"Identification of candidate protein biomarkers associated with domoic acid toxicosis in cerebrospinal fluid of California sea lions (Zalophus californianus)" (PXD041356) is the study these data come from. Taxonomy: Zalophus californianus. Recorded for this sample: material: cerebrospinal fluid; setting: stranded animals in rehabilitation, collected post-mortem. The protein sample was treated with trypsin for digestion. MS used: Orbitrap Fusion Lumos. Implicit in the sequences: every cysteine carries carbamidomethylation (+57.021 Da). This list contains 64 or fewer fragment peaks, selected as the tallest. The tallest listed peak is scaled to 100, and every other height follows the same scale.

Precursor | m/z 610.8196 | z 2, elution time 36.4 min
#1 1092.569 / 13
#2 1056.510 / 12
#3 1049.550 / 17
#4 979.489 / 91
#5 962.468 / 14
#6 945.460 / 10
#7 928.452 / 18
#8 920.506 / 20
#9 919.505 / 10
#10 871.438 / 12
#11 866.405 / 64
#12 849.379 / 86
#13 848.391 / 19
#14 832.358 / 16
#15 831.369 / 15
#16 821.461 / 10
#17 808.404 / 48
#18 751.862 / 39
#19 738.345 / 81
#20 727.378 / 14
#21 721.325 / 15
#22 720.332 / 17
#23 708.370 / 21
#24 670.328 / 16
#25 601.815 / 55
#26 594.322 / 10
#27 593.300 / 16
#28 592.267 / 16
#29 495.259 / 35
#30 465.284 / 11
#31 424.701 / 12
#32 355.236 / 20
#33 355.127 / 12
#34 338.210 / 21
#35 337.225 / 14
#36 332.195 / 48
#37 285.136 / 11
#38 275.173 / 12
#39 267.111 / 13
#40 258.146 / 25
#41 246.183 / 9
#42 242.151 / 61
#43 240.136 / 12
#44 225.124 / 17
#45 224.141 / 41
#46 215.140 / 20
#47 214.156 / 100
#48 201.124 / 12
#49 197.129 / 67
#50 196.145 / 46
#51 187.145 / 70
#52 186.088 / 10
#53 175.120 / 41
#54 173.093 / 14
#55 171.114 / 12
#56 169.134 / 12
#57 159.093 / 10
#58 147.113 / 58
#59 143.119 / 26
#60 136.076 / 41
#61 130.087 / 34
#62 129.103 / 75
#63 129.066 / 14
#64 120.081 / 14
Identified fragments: y1 +K 147.11; y2 +Q 275.17; y3 +G 332.20; y4 +Y 495.26; y6 +EN 738.35; y7 +Q 866.41; y8 +L 979.49; y9 +L 1092.57; b2 +QL 242.15; b3 +L 355.24; y1-H2O 129.10; y1-NH3 130.09; y2-NH3 258.15; y6-H2O 720.33; y6-NH3 721.33; y7-H2O 848.39; y7-NH3 849.38; y7-H2O++ 424.70; y8-NH3 962.47; b2-H2O 224.14; b2-NH3 225.12; b3-H2O 337.23; b3-NH3 338.21; b4-H2O 465.28; b5-H2O 594.32; b6-H2O 708.37; b7-H2O 871.44; b8-H2O 928.45; b9-H2O 1056.51; a2 214.16; parent-H2O++ 601.82; int GQ 186.09; imm(Y) 136.08
Suggested sequence: QLLQENYGQK
Est. probability: 0.99
Modifications: none
Bonds covered: 8 of 9
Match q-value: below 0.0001
Measured neutral mass: 1219.625 Da
Order not shown by the fragments: E5-N6